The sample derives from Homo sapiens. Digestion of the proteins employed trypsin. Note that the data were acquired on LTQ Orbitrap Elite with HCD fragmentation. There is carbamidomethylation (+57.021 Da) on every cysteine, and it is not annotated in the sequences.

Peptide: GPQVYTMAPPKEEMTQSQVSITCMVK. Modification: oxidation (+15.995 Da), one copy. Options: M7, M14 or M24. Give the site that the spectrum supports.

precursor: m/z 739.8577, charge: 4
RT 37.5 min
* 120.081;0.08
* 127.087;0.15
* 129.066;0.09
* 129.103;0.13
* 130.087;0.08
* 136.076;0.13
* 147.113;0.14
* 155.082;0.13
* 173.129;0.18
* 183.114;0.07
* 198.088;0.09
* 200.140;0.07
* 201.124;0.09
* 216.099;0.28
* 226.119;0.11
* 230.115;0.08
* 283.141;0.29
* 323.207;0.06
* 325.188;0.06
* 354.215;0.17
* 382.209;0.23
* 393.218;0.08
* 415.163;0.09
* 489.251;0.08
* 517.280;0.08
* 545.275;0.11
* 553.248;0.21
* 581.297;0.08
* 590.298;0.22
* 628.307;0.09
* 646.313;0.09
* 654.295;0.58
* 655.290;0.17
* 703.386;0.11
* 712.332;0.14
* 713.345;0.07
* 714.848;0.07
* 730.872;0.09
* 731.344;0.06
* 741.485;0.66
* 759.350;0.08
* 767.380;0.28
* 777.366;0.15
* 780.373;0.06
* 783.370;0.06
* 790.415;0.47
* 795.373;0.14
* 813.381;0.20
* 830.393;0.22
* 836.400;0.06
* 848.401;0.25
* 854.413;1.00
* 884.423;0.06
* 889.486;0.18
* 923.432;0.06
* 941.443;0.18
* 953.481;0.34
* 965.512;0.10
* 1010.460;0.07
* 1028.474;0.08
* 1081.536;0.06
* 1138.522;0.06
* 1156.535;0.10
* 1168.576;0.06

Ion evidence (y5+ at 654.295, y7+ at 854.413 and y8+ at 953.481) fits M24, not M14. Judged by y5+ at 654.295, y7+ at 854.413 and y8+ at 953.481, the fit is to M24 and not to M7. Localized to M24: GPQVYTMAPPKEEMTQSQVSITCM[Oxidation]VK.

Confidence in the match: almost certain
Assigned peaks:
- 147.113: y1+
- 393.218: y3+
- 553.248: y4+
- 654.295: y5+
- 767.380: y6+
- 854.413: y7+
- 953.481: y8+
- 1081.536: y9+
- 1168.576: y10+
- 155.082: b2+
- 283.141: b3+
- 382.209: b4+
- 545.275: b5+
- 777.366: b7+
- 848.401: b8+
- 714.848: b13++
- 780.373: b14++
- 129.103: y1-H2O+
- 130.087: y1-NH3+
- 489.251: y4-CH4SO+
- 590.298: y5-CH4SO+
- 703.386: y6-CH4SO+
- 790.415: y7-CH4SO+
- 836.400: y7-H2O+
- 889.486: y8-CH4SO+
- 628.307: b6-H2O+
- 759.350: b7-H2O+
- 830.393: b8-H2O+
- 127.087: a2+
- 354.215: a4+
- 517.280: a5+
- 173.129: int. SI-CO
- 183.114: int. SI-H2O
- 198.088: int. QS-H2O
- 201.124: int. SI
- 216.099: int. QS
- 226.119: int. PQ
- 230.115: int. TQ
- 323.207: int. PPK
- 325.188: int. PQV
- 581.297: int. PPKEE
- 712.332: int. PPKEEM
- 136.076: immonium Y